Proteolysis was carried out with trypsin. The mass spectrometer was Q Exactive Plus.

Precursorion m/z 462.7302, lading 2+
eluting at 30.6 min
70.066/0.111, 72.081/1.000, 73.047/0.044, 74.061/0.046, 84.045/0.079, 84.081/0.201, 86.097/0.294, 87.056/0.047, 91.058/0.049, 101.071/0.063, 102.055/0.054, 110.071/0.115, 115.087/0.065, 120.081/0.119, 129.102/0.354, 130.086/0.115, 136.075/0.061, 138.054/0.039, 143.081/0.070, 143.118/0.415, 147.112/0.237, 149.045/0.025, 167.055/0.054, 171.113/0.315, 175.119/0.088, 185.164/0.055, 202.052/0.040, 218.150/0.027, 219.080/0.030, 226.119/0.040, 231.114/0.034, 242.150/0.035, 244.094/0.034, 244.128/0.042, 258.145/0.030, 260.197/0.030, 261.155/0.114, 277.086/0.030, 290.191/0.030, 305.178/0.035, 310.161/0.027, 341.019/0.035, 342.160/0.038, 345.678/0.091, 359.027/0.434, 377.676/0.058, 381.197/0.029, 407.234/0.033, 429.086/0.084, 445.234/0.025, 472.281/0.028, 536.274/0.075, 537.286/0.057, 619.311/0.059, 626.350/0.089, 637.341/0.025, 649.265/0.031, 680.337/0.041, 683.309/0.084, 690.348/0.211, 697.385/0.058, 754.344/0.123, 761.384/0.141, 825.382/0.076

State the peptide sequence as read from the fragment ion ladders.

Precursor m/z 462.7302, charge 2+, neutral mass 923.446 Da.

With water plus a proton (19.018) as the starting point, the y ladder from the C-terminus reads:
y1 147.112: +128.094 = K
y2 260.197: +113.085 = L/I
y3 407.234: +147.037 = M(+15.99)
y4 536.274: +129.040 = E
y5 683.309: +147.035 = M(+15.99)
y6 754.344: +71.035 = A
y7 825.382: +71.038 = A
Interval from the last y ion to the full peptide (MH+): 99.07 = V

b-ion ladder, read starting at the N-terminus, from a single proton (1.007):
b2 171.113: +170.106 = a gap that fits A + V, or G + L/I (order open)
b3 242.150: +71.037 = A

Calculated mass 923.446 Da; matched peptide VAAM[+15.9949]EM[+15.9949]LK. The steps do not tell L from I, so the letters chosen there are not shown by the ladders.

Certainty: near certain, 99%
Peaks accounted for: 72.081 = Imm-V, 143.118 = a2, 129.102 = y1-H2O, 171.113 = b2, 86.097 = Imm-L/I, 147.112 = y1, 690.348 = y6-CH4SO, 84.081 = Imm-K-NH3, 761.384 = y7-CH4SO, 754.344 = y6, 130.086 = y1-NH3, 345.678 = y6-CH4SO^2+, 683.309 = y5, 84.045 = Imm-E-H2O, 825.382 = y7, 536.274 = y4, 143.081 = int(AA), 115.087 = int(AA-CO), 619.311 = y5-CH4SO, 377.676 = y6^2+, 102.055 = Imm-E, 342.160 = y5^2+, 242.150 = b3, 407.234 = y3, 277.086 = int(M[+15.9949]E), 219.080 = int(AM[+15.9949]), 260.197 = y2, 310.161 = y5-CH4SO^2+